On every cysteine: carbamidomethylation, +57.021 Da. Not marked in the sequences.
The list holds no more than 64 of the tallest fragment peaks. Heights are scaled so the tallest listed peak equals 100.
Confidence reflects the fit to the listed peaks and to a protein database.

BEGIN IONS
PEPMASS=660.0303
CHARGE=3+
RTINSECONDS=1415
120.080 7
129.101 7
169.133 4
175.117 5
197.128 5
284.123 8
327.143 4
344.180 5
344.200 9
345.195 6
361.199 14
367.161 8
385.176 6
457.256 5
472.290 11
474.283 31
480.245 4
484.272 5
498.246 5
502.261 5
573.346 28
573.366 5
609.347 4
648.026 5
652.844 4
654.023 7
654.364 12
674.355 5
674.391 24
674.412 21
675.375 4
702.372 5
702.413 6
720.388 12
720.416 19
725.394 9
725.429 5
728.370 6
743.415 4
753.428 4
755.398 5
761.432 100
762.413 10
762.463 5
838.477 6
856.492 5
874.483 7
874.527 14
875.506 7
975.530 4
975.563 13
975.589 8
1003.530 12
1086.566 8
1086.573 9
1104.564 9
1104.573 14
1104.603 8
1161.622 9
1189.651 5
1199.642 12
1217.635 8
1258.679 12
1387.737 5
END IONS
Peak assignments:
m/z 175.117: y1 +R
m/z 361.199: y2 +W
m/z 474.283: y3 +I
m/z 674.391: y5 +TV
m/z 761.432: y6 +S
m/z 874.527: y7 +L
m/z 975.563: y8 +T
m/z 1104.603: y9 +E
m/z 1161.622: y10 +G
m/z 1258.679: y11 +P
m/z 573.346: b5
m/z 720.416: b6 +F
m/z 874.483: b8 +PG
m/z 1003.530: b9 +E
m/z 502.261: b9^2
m/z 1104.573: b10 +T
m/z 1217.635: b11 +L
m/z 652.844: b12^2 +S
m/z 457.256: y3-NH3
m/z 743.415: y6-H2O
m/z 856.492: y7-H2O
m/z 1086.573: y9-H2O
m/z 1086.566: b10-H2O
m/z 1199.642: b11-H2O
m/z 1387.737: b13-H2O
m/z 975.530: a9
m/z 654.023: p-H2O^3
m/z 654.364: p-NH3^3
m/z 169.133: internal PV-CO
m/z 197.128: internal PV
m/z 284.123: internal PGE
m/z 344.180: internal ETL
m/z 344.200: internal PVF
m/z 472.290: internal KPVF
m/z 120.080: Imm-F
Match: FTKPVFPGETLSTVIWR
Estimated probability: 0.99
Alternative assignments: -
Mods: none
Calculated monoisotopic mass: 1977.0724 Da
Precursor error: -1.7 ppm

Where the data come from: The sample: organism: Mycobacterium bovis BCG; medium: Sauton medium; extract: SDS-PAGE gel band, in-gel trypsin digest. The digesting enzyme was trypsin. The experiment used TripleTOF 5600 as its mass spectrometer.